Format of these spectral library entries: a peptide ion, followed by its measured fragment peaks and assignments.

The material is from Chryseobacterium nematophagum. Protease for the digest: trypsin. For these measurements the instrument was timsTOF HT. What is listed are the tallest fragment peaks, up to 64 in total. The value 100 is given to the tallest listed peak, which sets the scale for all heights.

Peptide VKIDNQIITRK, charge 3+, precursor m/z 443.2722
259.682 11
267.113 8
276.169 10
332.143 14
339.711 10
349.693 15 b6^2+
350.141 11
357.217 10
357.705 14
371.237 8 y6-NH3^2+
372.237 8
377.198 12
379.211 26
387.237 8 y3-NH3
389.250 13
400.244 9
403.215 10
404.264 26 y3
422.219 12
428.258 9 y7-NH3^2+
431.203 23
449.218 34
455.311 8
457.234 9
457.290 9
464.768 11
471.255 13 int(KIDN)
471.265 12
472.293 8
485.770 9 y8-NH3^2+
486.269 9 y8-NH3^2+ isotope
488.289 11
501.773 8
517.347 100 y4
518.359 8
526.325 8
551.823 10
562.297 12
570.319 14 b5
582.293 18
587.354 8
614.868 13 y10^2+
630.426 68 y5
653.369 41
653.385 9
675.382 10
682.365 10
698.380 21 b6
698.394 11
699.374 8
699.450 10
719.329 15
726.421 8
733.403 14
741.469 19 y6-NH3
758.488 20 y6
766.458 31
783.479 11
796.438 8
803.452 12
872.529 10 y7
970.543 9 y8-NH3
987.564 44 y8
1228.749 22 y10
Confidence: 99%

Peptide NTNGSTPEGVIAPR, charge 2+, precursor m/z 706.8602
272.172 4 y2
330.139 1 b3
343.209 7 y3
370.137 2 b4-NH3
387.163 3 b4
408.150 2
429.172 2
439.160 2
456.185 3 b5-H2O
456.293 7 y4
457.165 1 b5-NH3
457.176 1
474.194 1 b5
496.278 1 int(PEGVI)
505.163 1
512.209 1
522.195 3
523.172 1
523.182 2
539.219 4
540.201 5
541.191 2
555.363 3 y5
557.231 10 b6-H2O
558.214 3 b6-NH3
575.241 3 b6
581.309 1
590.308 1 y12-H2O^2+
590.809 2 y12-H2O^2+ isotope
612.383 10 y6
631.833 1
679.839 2
688.848 5
689.359 2
697.858 8 parent-H2O^2+
741.424 2 y7
820.461 2 y8-H2O
838.425 1
838.479 100 y8
922.395 1
939.526 22 y9
940.402 1 b10-NH3
957.421 2 b10
990.538 3
1026.560 10 y10
1047.565 1
1070.512 2 b11
1083.582 18 y11
1162.610 2
1180.598 2 y12-NH3
1197.623 18 y12
1263.644 1
1280.662 3 y13-H2O
1298.680 4 y13
1309.638 2
1332.648 1
1342.635 1
1350.676 2
1359.672 5
1376.686 11
1377.711 3
1396.686 3
1412.628 2
1412.713 10 parent
Confidence: 99%

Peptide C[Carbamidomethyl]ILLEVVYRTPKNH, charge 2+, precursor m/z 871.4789
201.107 1
246.129 1 a2
274.122 3 b2
381.288 1
387.202 3 b3
402.130 1
466.217 2
472.300 2
479.237 1
495.273 6 y4
497.293 2
556.318 1
568.392 2
597.333 1
606.215 2
611.327 1 b5-H2O
629.336 4 b5
637.403 1
656.364 2
663.338 1
700.410 1 a6
705.394 1
728.399 3 b6
734.911 2 y12^2+
735.436 1
745.437 1
750.911 2
752.416 4 y6
778.412 2
784.935 2 b13-H2O^2+
791.465 1 y13^2+
791.927 3
799.461 2
802.948 5
817.483 1
833.459 2
843.189 2
848.949 2
854.941 1
862.929 2
873.419 1
873.536 2
915.480 4 y7
997.554 2
999.564 2
1014.548 2 y8
1016.544 2
1054.599 2
1113.601 2 y9
1114.622 1
1203.656 1
1220.708 2
1242.666 3 y10
1244.662 3
1248.686 2
1248.717 1
1249.672 2
1266.685 1
1318.695 1
1456.800 1
1586.885 8 b13
1696.925 6
1723.911 14
1741.940 100 parent
Confidence: 99%

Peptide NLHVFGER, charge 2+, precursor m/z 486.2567
197.131 5
238.141 6
243.106 5
251.152 6
310.128 4
320.156 4
331.138 5
331.160 5
347.178 12 b3-H2O
361.186 6 y3
365.196 17 b3
372.147 4
373.705 5
381.252 4
383.194 6
389.253 7
405.559 6
413.243 5
420.238 5
421.203 5
424.161 8
430.232 4
434.727 4
437.293 8
441.187 12
447.757 4
451.678 6
454.275 4
469.230 4
478.263 5
490.242 6 y4-H2O
491.223 15 y4-NH3
501.205 5
502.335 5
508.252 61 y4
509.246 11
517.237 5
518.229 6
547.290 4
548.258 4
600.256 6
604.317 5
607.323 100 y5
617.304 8
631.348 10
633.284 15
643.317 4
680.400 5
727.352 5 y6-NH3
728.355 5
744.376 64
744.380 81 y6
745.396 11
746.370 21
760.379 32
796.362 5
859.454 10
859.473 5
860.396 5
860.415 12
867.462 10
873.451 14
873.466 19
971.498 34
Confidence: 99%